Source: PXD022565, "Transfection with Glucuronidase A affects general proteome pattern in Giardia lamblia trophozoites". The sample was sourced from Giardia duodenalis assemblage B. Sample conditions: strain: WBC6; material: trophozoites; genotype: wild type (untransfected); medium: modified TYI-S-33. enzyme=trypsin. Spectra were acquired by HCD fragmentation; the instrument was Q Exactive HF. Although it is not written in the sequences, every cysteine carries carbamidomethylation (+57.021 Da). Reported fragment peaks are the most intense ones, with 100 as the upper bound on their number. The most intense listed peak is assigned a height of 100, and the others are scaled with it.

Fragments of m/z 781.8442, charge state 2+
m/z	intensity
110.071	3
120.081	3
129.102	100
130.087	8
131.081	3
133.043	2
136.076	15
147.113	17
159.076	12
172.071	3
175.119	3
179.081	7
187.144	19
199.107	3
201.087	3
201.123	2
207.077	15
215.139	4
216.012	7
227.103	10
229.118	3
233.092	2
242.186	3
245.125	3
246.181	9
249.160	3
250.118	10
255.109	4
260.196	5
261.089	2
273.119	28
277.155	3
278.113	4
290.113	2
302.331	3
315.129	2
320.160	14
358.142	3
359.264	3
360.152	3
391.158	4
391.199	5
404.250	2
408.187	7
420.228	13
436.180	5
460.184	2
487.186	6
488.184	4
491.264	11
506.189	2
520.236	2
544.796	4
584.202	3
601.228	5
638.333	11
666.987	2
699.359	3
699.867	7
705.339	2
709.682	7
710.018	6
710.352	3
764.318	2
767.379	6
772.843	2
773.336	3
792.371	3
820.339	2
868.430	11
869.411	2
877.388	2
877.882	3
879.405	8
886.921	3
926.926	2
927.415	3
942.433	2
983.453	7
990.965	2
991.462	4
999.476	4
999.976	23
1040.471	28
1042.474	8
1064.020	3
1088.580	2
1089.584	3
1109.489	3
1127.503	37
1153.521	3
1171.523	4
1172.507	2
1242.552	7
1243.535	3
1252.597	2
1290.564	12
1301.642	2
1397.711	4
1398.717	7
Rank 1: TGNYSGDTEFACLK, almost certain
Explained intensity: 52% | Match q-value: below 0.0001
Matched peaks:
m/z 129.102: y1-H2O
m/z 1127.503: y10
m/z 273.119: b3
m/z 1040.471: y9
m/z 147.113: y1
m/z 136.076: immonium Y
m/z 420.228: y3
m/z 1290.564: y11
m/z 159.076: b2
m/z 491.264: y4
m/z 868.430: y7
m/z 638.333: y5
m/z 130.087: y1-NH3
m/z 408.187: a4
m/z 983.453: y8
m/z 767.379: y6
m/z 260.196: y2
m/z 436.180: b4
m/z 255.109: b3-H2O
m/z 242.186: y2-H2O
m/z 1109.489: y10-H2O
m/z 131.081: a2
m/z 120.081: immonium F
m/z 245.125: a3
m/z 773.336: prec-NH3^2
m/z 133.043: immonium C(cam)
m/z 772.843: prec-H2O^2
m/z 506.189: b5-NH3